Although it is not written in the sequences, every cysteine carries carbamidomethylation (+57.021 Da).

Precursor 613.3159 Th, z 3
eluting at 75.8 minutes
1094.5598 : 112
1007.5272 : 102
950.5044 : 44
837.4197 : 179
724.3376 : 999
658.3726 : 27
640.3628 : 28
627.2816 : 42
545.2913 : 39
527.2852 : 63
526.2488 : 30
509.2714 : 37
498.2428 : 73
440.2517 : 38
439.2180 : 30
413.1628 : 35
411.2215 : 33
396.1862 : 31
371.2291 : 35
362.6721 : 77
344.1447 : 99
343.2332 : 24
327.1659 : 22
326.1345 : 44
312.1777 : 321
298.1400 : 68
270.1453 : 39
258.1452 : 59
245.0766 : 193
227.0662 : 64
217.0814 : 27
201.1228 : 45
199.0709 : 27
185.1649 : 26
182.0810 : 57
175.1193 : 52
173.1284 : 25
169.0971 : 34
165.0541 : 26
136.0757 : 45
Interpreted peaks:
175.1193  y1
312.1777  y2
498.2428  y4
627.2816  y5
724.3376  y6
362.6721  y6^2+
837.4197  y7
950.5044  y8
1007.5272  y9
1094.5598  y10
245.0766  b2
344.1447  b3
227.0662  b2-H2O
326.1345  b3-H2O
439.2180  b4-H2O
526.2488  b5-H2O
217.0814  a2
173.1284  IS-CO internal
201.1228  IS internal
258.1452  LSG internal
298.1400  PEA internal
371.2291  LSGL internal
411.2215  IPEA internal
Rank 1: EDVISSLSGLIPEADHR
Confidence: 0.99
Modified residues: none
Elemental formula: C78H128N22O29
Error: +2.2 ppm
Explained intensity: 82%
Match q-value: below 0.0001
Source protein: DUF1749-domain-containing protein (SMACR_12611, A0A8S8ZPE4)
Protein positions: 279-295
Observed mass: 1836.926 Da
Order not fixed by the main ion series: E1-D2, I4-L7, A14-D15

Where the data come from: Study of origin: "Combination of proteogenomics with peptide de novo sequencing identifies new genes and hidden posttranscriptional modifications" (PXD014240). Derived from Sordaria macrospora. The sample: strain: R19027 (wild type); genotype: wild type; genome: PRJNA391581; material: mycelium; time: 7 days; medium: BMM liquid medium; method: trypsin digestion, pH 8. The protease here was trypsin.